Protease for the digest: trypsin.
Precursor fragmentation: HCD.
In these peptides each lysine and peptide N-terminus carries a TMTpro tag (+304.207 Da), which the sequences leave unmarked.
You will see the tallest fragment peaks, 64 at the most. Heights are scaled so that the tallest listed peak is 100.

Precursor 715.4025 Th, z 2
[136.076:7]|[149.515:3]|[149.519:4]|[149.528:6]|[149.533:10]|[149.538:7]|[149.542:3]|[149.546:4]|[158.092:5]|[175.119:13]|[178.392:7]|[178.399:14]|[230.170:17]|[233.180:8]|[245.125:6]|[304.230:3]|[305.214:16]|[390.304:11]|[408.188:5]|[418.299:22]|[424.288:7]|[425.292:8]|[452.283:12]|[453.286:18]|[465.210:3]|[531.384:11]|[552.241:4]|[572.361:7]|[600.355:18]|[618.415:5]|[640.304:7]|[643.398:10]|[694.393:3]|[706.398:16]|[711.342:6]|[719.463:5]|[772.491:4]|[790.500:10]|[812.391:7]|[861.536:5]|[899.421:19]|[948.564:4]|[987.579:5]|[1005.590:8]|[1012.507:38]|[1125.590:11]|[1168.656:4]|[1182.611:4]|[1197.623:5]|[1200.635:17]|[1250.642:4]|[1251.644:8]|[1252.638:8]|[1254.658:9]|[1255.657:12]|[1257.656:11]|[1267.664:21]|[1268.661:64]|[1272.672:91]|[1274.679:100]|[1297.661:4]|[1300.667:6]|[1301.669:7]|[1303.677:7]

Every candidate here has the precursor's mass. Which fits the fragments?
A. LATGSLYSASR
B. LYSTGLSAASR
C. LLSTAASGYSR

C, sequence LLSTAASGYSR.

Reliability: 99%
Fragment assignments:
136.076	immonium Y
158.092	y1-NH3
175.119	y1
245.125	y2-NH3
305.214	cleaved tag
390.304	a1
408.188	y3-NH3
418.299	b1
465.210	y4-NH3
531.384	b2
552.241	y5-NH3
618.415	b3
640.304	y6
706.398	parent-H2O²⁺
711.342	y7
719.463	b4
772.491	b5-H2O
790.500	b5
812.391	y8
861.536	b6
899.421	y9
948.564	b7
987.579	b8-H2O
1005.590	b8
1012.507	y10
1168.656	b9